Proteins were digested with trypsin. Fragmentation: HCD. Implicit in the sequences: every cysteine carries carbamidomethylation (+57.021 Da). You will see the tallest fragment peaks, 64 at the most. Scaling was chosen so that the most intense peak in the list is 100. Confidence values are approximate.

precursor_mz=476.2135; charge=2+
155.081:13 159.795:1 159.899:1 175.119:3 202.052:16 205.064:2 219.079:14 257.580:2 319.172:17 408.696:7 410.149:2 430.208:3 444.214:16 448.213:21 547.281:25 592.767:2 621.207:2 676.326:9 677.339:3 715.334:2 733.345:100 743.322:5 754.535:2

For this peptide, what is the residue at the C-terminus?
Arginine, i.e. R.

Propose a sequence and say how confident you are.
AM[+15.9949]GEVEGSR
Estimated confidence: 99%

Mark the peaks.
mz,ion
155.081,b2-CH4SO+
175.119,y1+
205.064,int. M[+15.9949]G
219.079,b2+
319.172,y3+
430.208,y4-H2O+
444.214,p-CH4SO++
448.213,y4+
547.281,y5+
676.326,y6+
715.334,y7-H2O+
733.345,y7+

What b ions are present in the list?
b2.

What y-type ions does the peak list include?
y1, y3, y4, y5, y6 and y7.